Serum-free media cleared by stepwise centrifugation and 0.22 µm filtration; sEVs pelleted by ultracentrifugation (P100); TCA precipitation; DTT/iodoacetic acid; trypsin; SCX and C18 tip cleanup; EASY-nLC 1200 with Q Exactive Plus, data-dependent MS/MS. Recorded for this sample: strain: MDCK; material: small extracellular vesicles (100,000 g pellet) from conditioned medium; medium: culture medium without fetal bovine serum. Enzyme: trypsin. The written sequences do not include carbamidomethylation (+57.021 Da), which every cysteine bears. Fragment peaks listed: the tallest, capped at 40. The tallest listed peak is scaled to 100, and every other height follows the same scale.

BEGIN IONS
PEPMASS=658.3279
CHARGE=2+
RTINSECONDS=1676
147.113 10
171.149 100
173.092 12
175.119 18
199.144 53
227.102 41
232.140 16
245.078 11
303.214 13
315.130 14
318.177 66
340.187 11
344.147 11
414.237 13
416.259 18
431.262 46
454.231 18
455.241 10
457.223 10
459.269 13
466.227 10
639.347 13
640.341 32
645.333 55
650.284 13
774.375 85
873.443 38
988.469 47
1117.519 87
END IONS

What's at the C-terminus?
Arginine [R].

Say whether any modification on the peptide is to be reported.
Negative.

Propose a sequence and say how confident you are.
VVEDVEADQVGR
Match confidence: firm, 99%

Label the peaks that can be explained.
171.149	a2
1117.519	y10
774.375	y7
645.333	y6
199.144	b2
988.469	y9
873.443	y8
175.119	y1
232.140	y2
315.130	internal-ADQ
459.269	y4
344.147	internal-VED
245.078	internal-ED

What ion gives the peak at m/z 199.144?
The identity of the m/z 199.144 peak is b2: the first 2 residues (VV), charge 1+.